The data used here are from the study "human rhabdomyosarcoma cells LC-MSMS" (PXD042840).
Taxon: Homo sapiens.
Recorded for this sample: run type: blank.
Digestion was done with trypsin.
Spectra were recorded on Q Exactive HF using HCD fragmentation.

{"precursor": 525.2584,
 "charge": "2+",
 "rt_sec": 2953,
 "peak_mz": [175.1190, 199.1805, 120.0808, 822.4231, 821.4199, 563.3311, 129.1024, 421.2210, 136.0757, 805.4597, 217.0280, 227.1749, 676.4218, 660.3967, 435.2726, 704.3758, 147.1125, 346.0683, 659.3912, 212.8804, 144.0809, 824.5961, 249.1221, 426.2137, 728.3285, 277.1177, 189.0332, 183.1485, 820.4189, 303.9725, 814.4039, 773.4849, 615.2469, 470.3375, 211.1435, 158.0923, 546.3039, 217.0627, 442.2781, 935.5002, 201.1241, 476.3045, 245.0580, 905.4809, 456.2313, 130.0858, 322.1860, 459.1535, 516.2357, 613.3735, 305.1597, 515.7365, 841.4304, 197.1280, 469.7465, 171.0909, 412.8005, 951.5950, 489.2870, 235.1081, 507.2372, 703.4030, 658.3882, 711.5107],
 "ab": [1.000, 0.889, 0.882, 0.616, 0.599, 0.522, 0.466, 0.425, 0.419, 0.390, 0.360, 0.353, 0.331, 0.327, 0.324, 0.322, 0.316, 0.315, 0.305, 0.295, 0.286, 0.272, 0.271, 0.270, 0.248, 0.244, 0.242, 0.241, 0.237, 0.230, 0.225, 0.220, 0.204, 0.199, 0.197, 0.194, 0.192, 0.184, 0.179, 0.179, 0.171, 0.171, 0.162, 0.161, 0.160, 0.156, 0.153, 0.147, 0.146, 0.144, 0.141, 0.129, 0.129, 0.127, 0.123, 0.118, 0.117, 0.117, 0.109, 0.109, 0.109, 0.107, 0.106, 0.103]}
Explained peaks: y1+ +R 175.12 | y2+ +F 322.19 | y3+ +L 435.27 | y4+ +Q 563.33 | y5+ +L 676.42 | y6+ +E 805.46 | b2+ +M[+15.9949]D[-18.0106] 245.06 | b5+ +ELQ 615.25 | b6+ +L 728.33 | y1-NH3+ 158.09 | y2-NH3+ 305.16 | y4-NH3+ 546.30 | y5-NH3+ 659.39 | a2+ 217.06 | Imm-F 120.08
Assignment: M[+15.9949]D[-18.0106]ELQLFR [0.90]
PTMs: oxidation on M1 and dehydration on D2 | Formula: C46H72N12O14S | Monoisotopic mass: 1048.5012 Da | Mass error: +1.0 ppm | Matched intensity: 30% | Cleavages seen: 6 of 7 | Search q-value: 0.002 | Organism: Homo sapiens | Measured neutral mass: 1048.502 Da